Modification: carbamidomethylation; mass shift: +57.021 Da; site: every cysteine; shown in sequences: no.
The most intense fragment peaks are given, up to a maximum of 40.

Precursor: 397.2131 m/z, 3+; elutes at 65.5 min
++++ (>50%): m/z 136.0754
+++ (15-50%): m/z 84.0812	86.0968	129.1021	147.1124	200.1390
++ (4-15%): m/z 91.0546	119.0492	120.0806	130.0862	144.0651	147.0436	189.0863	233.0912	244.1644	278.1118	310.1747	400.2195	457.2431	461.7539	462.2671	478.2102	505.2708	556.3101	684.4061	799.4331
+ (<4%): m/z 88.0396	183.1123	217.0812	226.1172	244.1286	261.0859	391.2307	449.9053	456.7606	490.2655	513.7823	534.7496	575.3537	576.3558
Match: YNIDKVFYK
Confidence in the match: 99%
Mods: none
Molecular formula: C58H84N12O15
Calculated mass: 1188.6179 Da
Precursor error: -0.4 ppm
Bond coverage: 8 of 8
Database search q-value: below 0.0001
From protein: Excinuclease (BATR1942_14240, A0ABM5M0R0)
Location: 116-124
Fragment ions: imm(K-NH3) (84.0812), imm(L/I) (86.0968), imm(D) (88.0396), imm(F) (120.0806), y1-H2O (129.1021), y1-NH3 (130.0862), imm(Y) (136.0754), y1 (147.1124), int(DK) (244.1286), b2-NH3 (261.0859), b2 (278.1118), y2 (310.1747), y6^2+ (400.2195), y7^2+ (456.7606), y3 (457.2431), int(DKVF) (490.2655), y8-NH3^2+ (505.2708), y8^2+ (513.7823), y4 (556.3101), y5 (684.4061), y6 (799.4331)

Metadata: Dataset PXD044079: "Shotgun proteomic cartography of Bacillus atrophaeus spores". The sample was taken from Bacillus atrophaeus ATCC 9372. The sample: strain: ATCC 9372; material: spores; extract: SDS-PAGE single band, trypsin digest. Proteolysis: trypsin. These spectra were measured on Q Exactive HF.